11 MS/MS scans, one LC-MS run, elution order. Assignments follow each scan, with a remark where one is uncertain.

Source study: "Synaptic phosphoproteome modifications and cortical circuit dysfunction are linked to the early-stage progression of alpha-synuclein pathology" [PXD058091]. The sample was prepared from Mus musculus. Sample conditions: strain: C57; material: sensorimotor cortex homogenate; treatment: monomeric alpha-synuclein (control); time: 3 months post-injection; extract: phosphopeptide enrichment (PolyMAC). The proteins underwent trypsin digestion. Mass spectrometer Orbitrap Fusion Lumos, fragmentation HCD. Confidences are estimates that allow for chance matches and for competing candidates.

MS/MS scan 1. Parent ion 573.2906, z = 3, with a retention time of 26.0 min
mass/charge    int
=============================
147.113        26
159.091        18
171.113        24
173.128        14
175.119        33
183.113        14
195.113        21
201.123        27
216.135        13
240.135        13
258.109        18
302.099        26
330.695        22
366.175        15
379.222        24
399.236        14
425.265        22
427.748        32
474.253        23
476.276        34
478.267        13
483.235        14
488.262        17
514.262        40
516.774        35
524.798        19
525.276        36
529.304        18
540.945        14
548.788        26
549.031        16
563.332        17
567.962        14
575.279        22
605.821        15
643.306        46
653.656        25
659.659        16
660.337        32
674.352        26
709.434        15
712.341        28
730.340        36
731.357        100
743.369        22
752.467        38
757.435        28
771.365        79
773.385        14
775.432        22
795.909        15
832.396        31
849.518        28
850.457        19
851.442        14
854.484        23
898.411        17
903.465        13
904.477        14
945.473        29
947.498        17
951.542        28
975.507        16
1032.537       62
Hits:
1. RLEDEQPPTLS[Phospho]PKK, 90%
2. RLEDEQPPT[Phospho]LSPKK, 5%
Positional isomers that this scan does not fully resolve.
Formula: C71H121N20O27P
Calculated monoisotopic mass: 1716.8448 Da
Precursor error: +3.0 ppm
Species: Mus musculus
Assigned peaks for the first candidate: y1 = 147.11, b3 = 399.24, y8-98(2+) = 425.27, y8(2+) = 474.25, b8(2+) = 483.24, b4 = 514.26, b5 = 643.31, a6 = 743.37, y7-98 = 752.47, b6 = 771.37, y8-98 = 849.52, y8 = 947.50

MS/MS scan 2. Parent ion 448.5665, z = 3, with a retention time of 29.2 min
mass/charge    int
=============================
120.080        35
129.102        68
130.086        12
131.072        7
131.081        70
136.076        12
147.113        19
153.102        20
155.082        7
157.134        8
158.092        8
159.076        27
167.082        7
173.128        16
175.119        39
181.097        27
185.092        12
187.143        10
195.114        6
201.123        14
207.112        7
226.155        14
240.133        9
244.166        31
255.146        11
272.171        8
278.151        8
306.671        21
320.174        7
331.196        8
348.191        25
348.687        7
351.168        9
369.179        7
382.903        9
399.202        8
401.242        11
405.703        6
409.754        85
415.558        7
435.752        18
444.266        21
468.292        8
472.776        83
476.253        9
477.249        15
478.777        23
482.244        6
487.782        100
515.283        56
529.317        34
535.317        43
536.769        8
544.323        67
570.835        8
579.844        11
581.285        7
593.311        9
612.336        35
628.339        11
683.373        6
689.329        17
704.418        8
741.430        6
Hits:
1. SAISS[Phospho]PPRPVPR, 95%
Formula: C55H95N18O19P
Calculated monoisotopic mass: 1342.6759 Da
Precursor error: +1.4 ppm
Species: Mus musculus
Assigned peaks: a2 = 131.08, y1-17 = 158.09, b2 = 159.08, y1 = 175.12, a3 = 244.17, y2-17 = 255.15, y2 = 272.17, y7-17(2+) = 401.24, y7(2+) = 409.75, y8-98(2+) = 444.27, y4 = 468.29, b10(2+) = 536.77, y10-98(2+) = 544.32, y11-98(2+) = 579.84, y10(2+) = 593.31, y6-17 = 704.42

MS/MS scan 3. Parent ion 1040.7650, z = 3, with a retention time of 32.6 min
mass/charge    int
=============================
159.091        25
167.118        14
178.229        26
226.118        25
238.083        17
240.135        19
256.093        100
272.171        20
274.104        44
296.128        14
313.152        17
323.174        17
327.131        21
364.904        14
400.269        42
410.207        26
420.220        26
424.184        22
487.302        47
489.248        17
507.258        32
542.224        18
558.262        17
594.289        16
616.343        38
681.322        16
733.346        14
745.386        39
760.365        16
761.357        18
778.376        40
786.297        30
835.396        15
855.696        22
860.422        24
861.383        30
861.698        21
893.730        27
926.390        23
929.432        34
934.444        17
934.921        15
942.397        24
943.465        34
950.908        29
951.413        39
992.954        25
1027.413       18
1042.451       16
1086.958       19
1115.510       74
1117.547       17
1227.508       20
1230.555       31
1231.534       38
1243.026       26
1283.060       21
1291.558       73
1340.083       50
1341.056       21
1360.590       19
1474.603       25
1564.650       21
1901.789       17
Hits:
1. DGTAPPPQSPSSPGSGQDEDWS[Phospho]DEESPRK, 90%
Formula: C125H187N36O56P
Calculated monoisotopic mass: 3119.2629 Da
Precursor error: +3.3 ppm
Species: Mus musculus
Assigned peaks: imm W = 159.09, b3-18 = 256.09, b3 = 274.10, int PQS = 313.15, int PPQ = 323.17, b4-18 = 327.13, y3 = 400.27, int PPQS = 410.21, b5-18 = 424.18, y4 = 487.30, int PPPQS = 507.26, int PGSGQD = 542.22, y9-98(2+) = 558.26, int PPQSPS = 594.29, y5 = 616.34, y6 = 745.39, y7 = 860.42, y8-98 = 929.43, y17-98(2+) = 950.91, y17-98(2+) M+1 = 951.41, y8 = 1027.41, y9-98 = 1115.51, y10-98 = 1230.56, y27(2+) = 1474.60

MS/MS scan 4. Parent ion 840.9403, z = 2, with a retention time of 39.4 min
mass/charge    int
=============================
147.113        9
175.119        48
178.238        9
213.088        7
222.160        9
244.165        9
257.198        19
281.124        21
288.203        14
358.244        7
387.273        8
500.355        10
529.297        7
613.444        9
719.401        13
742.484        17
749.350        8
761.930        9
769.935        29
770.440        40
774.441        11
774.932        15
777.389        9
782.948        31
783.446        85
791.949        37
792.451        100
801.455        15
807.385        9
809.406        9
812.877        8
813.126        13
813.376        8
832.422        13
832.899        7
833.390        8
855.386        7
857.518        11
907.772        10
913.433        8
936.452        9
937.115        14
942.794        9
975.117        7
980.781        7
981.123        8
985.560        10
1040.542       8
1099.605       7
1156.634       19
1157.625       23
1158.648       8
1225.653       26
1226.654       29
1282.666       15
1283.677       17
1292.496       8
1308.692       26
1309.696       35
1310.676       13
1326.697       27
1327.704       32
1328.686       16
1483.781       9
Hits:
1. KKTS[Phospho]GNQDEILVIR, 99%
Formula: C68H122N21O26P
Calculated monoisotopic mass: 1679.8608 Da
Precursor error: +3.1 ppm
Species: Mus musculus
Assigned peaks: y1 = 175.12, b2 = 257.20, y2 = 288.20, b3 = 358.24, y3 = 387.27, y4 = 500.36, y5 = 613.44, y6 = 742.48, p-98(2+) = 791.95, p-17(2+) = 832.42, y7 = 857.52, y8 = 985.56, y9 = 1099.61, y10 = 1156.63, y11-98 = 1225.65, y11-98 M+1 = 1226.65, y12-98 = 1326.70, y12-98 M+1 = 1327.70

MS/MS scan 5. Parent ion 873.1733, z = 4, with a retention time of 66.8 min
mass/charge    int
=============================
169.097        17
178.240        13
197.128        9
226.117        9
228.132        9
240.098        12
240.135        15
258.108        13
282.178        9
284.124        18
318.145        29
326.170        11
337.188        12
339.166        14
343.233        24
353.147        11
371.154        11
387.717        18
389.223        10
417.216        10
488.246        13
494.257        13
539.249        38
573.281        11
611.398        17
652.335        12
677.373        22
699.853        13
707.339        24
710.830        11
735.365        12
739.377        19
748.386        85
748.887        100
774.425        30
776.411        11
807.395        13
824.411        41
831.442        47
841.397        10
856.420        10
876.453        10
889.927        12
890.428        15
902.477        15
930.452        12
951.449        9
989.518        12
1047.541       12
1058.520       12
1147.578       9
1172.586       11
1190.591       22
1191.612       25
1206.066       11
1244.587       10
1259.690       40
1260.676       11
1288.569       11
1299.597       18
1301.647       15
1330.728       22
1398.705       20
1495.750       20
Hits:
1. EQVVT[Phospho]PPAASDIPADSPAPAPPGPTGSAGPPGPPGPR, 75%
2. EQVVTPPAAS[Phospho]DIPADSPAPAPPGPTGSAGPPGPPGPR, 10%
3. anything else, 15%
Positional isomers that this scan does not fully resolve.
Species: Mus musculus
Assigned peaks for the first candidate: int AGP = 226.12, b2-18 = 240.10, int PAA = 240.14, b2 = 258.11, int IPA = 282.18, int PAD = 284.12, int DIP = 326.17, b3-18 = 339.17, int PADS = 371.15, y8(2+) = 387.72, y7 = 677.37, y16(2+) = 699.85, y17-18(2+) = 739.38, y17(2+) = 748.39, y17(2+) M+1 = 748.89, y8 = 774.43, y9 = 831.44, y10 = 902.48, y11 = 989.52, y13 = 1147.58, b12-98 = 1190.59, b12 = 1288.57, y15 = 1301.65, y16 = 1398.71, y17 = 1495.75

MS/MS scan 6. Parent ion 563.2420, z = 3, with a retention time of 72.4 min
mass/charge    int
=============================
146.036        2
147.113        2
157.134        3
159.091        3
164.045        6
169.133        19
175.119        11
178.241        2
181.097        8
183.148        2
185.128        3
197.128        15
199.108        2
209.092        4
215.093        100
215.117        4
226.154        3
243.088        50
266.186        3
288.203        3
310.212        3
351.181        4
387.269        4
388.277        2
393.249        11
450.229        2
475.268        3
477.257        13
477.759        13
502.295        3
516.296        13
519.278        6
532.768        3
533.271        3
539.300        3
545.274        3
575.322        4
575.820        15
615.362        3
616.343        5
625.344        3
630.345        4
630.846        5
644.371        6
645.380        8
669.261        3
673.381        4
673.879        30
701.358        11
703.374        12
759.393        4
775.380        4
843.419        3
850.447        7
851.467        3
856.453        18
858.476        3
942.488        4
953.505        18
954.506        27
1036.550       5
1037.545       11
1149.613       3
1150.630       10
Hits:
1. NSWDS[Phospho]PAFSNDVIR, 80%
2. NS[Phospho]WDSPAFSNDVIR, 10%
Positional isomers that this scan does not fully resolve.
Species: Mus musculus
Assigned peaks for the first candidate: imm W = 159.09, y1 = 175.12, y2 = 288.20, y3 = 387.27, y4 = 502.30, y5 = 616.34, b6-98 = 669.26, y6 = 703.37, y7 = 850.45

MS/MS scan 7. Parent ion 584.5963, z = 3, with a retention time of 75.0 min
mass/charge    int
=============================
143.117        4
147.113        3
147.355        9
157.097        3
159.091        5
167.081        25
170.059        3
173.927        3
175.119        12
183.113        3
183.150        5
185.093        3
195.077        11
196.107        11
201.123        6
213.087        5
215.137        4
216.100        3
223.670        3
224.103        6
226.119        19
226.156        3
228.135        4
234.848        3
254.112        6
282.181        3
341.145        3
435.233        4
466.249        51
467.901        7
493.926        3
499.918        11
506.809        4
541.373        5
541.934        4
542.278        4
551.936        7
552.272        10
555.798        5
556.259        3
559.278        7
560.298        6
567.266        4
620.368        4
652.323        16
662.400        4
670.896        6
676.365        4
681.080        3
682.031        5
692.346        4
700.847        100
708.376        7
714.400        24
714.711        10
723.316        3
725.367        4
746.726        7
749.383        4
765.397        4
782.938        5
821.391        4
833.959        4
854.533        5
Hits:
1. SS[Phospho]PPWADWGPRPYR, 70%
2. S[Phospho]SPPWADWGPRPYR, 25%
Positional isomers that this scan does not fully resolve.
Species: Mus musculus
Assigned peaks for the first candidate: imm W = 159.09, y1 = 175.12, b3-98 = 254.11, y3 = 435.23, y7(2+) = 466.25, y12(3+) = 499.92, p-98(3+) = 551.94, p-98(3+) M+1 = 552.27, y9(2+) = 559.28, y10(2+) = 652.32, y11-17(2+) = 692.35, y11(2+) = 700.85, b7-98 = 723.32, y12(2+) = 749.38

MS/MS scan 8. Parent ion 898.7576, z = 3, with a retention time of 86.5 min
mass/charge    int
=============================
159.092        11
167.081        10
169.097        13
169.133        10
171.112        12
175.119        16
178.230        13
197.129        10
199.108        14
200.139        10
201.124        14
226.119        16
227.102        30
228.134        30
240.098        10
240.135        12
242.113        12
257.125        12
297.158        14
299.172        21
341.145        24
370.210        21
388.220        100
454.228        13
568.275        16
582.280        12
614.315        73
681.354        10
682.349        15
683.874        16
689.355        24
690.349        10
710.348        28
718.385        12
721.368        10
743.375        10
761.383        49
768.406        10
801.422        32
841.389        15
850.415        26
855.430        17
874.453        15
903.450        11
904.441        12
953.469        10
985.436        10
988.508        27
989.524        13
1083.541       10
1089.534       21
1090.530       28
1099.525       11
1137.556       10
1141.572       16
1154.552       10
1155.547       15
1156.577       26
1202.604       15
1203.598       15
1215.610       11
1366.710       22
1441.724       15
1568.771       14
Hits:
1. AVGSMPTAGSAGS[Phospho]VPENLNLFPEPGSK, 25%
2. AVGS[Phospho]MPTAGSAGSVPENLNLFPEPGSK, 20%
3. AVGSMPT[Phospho]AGSAGSVPENLNLFPEPGSK, 20%
4. AVGSMPTAGS[Phospho]AGSVPENLNLFPEPGSK, 20%
Positional isomers that this scan does not fully resolve.
Species: Mus musculus
Assigned peaks for the first candidate: b2 = 171.11, a3 = 200.14, b3 = 228.13, int PGS = 242.11, b4-18 = 297.16, int PEN = 341.15, y4-18 = 370.21, y4 = 388.22, int PENL = 454.23, int PENLN = 568.28, y6 = 614.32, int PENLNL = 681.35, y13(2+) = 721.37, y7-18 = 743.38, y7 = 761.38, b10-18 = 841.39, y8 = 874.45, y9 = 988.51, y23-98(2+) = 1141.57, b14-98 = 1155.55, y13 = 1441.72

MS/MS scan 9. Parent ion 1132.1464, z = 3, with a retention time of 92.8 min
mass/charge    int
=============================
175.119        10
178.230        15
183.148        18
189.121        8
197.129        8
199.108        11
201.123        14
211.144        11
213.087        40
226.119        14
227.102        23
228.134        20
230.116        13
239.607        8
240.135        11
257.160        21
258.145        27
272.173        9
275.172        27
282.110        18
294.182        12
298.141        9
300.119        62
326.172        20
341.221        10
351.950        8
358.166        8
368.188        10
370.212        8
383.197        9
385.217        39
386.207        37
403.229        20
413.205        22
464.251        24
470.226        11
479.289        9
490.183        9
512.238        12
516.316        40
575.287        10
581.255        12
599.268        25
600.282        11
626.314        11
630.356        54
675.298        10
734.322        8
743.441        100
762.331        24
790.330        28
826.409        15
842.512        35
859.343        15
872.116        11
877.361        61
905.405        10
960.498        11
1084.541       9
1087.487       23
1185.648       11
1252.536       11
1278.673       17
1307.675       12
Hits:
1. SPDLGEYDPLTQADS[Phospho]DES[Phospho]EDDLVLNLQQK, 65%
2. SPDLGEYDPLT[Phospho]QADSDES[Phospho]EDDLVLNLQQK, 25%
3. SPDLGEYDPLT[Phospho]QADS[Phospho]DESEDDLVLNLQQK, 10%
Positional isomers that this scan does not fully resolve.
Species: Mus musculus
Assigned peaks for the first candidate: int PL-28 = 183.15, int PL = 211.14, int PD = 213.09, int LN = 228.13, int TQ = 230.12, y2-18 = 257.16, y2-17 = 258.15, y2 = 275.17, b3-18 = 282.11, b3 = 300.12, int PDL = 326.17, int LNL = 341.22, int LQQ = 370.21, y3-18 = 385.22, y3-17 = 386.21, y3 = 403.23, b4 = 413.21, b5 = 470.23, int PDLGE = 512.24, y4 = 516.32, b6-18 = 581.26, b6 = 599.27, int PLTQAD = 626.31, y5 = 630.36, int PDLGEY = 675.30, y6 = 743.44, b7 = 762.33, y7 = 842.51, b8-18 = 859.34, b8 = 877.36, b10 = 1087.49, y10 = 1185.65

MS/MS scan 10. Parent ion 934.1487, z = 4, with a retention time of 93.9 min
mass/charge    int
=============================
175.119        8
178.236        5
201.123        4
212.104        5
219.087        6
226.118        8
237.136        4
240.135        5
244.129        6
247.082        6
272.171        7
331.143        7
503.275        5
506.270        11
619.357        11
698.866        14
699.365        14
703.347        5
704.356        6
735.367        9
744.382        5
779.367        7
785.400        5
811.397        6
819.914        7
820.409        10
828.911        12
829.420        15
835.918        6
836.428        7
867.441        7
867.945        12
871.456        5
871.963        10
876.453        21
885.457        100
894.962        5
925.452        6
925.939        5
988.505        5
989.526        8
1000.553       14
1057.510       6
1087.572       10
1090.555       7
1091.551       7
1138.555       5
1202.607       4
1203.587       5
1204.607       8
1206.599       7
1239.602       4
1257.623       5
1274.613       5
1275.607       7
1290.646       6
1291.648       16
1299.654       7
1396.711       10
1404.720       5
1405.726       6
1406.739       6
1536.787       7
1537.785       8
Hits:
1. AEEEEC[Carbamidomethyl]ENDGVGGSLLC[Carbamidomethyl]SY[Phospho]GTPPDSPGNLLSFPR, 60%
2. AEEEEC[Carbamidomethyl]ENDGVGGS[Phospho]LLC[Carbamidomethyl]SYGTPPDSPGNLLSFPR, 10%
3. AEEEEC[Carbamidomethyl]ENDGVGGSLLC[Carbamidomethyl]SYGT[Phospho]PPDSPGNLLSFPR, 10%
4. AEEEEC[Carbamidomethyl]ENDGVGGSLLC[Carbamidomethyl]S[Phospho]YGTPPDSPGNLLSFPR, 5%
Positional isomers that this scan does not fully resolve.
Species: Mus musculus
Assigned peaks for the first candidate: y1 = 175.12, y2 = 272.17, y4 = 506.27, y5 = 619.36, y13(2+) = 698.87, y13(2+) M+1 = 699.37, y9 = 1000.55, y10 = 1087.57, y11 = 1202.61, y12 = 1299.65, y13 = 1396.71, y15-18 = 1536.79, y15-17 = 1537.79

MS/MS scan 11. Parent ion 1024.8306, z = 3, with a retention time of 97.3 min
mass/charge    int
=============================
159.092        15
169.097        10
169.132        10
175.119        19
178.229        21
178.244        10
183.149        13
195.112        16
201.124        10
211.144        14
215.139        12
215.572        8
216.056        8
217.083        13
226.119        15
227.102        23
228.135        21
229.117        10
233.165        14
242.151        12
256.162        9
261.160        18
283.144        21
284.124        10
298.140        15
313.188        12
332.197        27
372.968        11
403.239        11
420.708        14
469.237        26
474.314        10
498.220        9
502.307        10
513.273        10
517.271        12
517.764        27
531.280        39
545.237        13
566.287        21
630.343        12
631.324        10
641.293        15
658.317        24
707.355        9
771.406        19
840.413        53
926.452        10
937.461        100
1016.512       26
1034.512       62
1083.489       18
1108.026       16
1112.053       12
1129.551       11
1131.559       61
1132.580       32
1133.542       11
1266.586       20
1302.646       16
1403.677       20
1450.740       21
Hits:
1. FLAAVQLPEGFNLLC[Carbamidomethyl]S[Phospho]TPPPPPDTGPEK, 55%
2. FLAAVQLPEGFNLLC[Carbamidomethyl]ST[Phospho]PPPPPDTGPEK, 35%
Positional isomers that this scan does not fully resolve.
Species: Mus musculus
Assigned peaks for the first candidate: int LP-28 = 183.15, int PP = 195.11, int LP = 211.14, int DT = 217.08, int PE = 227.10, int VQ = 228.14, a2 = 233.17, int QL = 242.15, b2 = 261.16, int PEG = 284.12, b3 = 332.20, b4 = 403.24, y8(2+) = 420.71, y9(2+) = 469.24, b5 = 502.31, y5-18 = 513.27, y10(2+) = 517.76, y5 = 531.28, int PEGFN = 545.24, y11(2+) = 566.29, int PEGFNL = 658.32, y8 = 840.41, y9 = 937.46, y10-18 = 1016.51, y10 = 1034.51, y11 = 1131.56